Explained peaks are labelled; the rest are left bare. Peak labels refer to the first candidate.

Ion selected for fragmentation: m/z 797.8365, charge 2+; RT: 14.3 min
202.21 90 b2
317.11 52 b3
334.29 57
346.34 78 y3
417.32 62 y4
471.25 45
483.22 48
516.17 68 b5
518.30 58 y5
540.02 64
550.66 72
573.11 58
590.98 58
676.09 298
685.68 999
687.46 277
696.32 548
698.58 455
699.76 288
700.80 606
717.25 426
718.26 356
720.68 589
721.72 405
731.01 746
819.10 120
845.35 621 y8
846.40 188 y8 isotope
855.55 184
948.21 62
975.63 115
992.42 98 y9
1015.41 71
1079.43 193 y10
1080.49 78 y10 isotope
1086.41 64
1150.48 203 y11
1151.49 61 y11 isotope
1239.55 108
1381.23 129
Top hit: NSDQASM[+15.9949]PDDTAAQK (prob. 99%)
Modifications: oxidation on M7
Molecular formula: C61H99N19O29S
Calculated mass: 1593.6577 Da
Error: +0.5 ppm
Explained intensity: 20%
Backbone bonds with an ion: 9 of 14
Protein: Myosin-9a isoform X1 (myh9a, A0A8M2BD16)
Order taken from the database: N1-S2, P8-D10, A13-K15

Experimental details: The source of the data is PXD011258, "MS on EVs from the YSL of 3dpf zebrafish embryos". Species of origin: Danio rerio. The protein sample was treated with trypsin for digestion. The mass spectrometer used was LTQ Orbitrap, with HCD as the fragmentation method. Expect fragment mass errors of up to 0.5 m/z.